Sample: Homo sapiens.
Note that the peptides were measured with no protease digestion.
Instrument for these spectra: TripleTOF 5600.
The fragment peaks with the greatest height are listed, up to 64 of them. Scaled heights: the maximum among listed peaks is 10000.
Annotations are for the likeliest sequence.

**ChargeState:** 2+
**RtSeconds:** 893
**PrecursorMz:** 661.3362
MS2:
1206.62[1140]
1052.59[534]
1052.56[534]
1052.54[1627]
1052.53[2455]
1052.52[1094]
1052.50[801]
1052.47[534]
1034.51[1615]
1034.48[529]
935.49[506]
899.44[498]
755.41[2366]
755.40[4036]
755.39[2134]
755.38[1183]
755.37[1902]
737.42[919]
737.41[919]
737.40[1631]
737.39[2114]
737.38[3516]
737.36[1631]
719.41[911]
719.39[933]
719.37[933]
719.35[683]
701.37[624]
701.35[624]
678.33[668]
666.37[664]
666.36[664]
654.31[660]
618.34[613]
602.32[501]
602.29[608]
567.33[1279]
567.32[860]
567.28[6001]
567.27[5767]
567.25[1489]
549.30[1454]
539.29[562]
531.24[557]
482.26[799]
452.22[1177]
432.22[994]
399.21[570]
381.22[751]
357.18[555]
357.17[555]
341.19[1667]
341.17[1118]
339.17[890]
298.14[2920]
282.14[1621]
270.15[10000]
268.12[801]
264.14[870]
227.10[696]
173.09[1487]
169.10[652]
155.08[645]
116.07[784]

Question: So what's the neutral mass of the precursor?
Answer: In daltons, 1320.658, from (m/z − 1.00728) × 2.

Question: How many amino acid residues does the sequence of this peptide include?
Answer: Its length is 14 residues.

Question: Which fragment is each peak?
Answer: 116.07 = y1, 173.09 = y2, 270.15 = y3, 341.19 = y4, 567.28 = y6, 666.36 = y7, 357.18 = b4, 755.40 = b8, 1052.53 = b11, 1206.62 = b13, 155.08 = y2-H2O, 452.22 = y5-H2O, 268.12 = b3-H2O, 339.17 = b4-H2O, 737.39 = b8-H2O, 1034.51 = b11-H2O, 298.14 = int. PEA, 567.32 = int. PAPTTV

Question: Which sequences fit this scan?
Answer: TSPAPTTVPEAPGP (prob. 99%)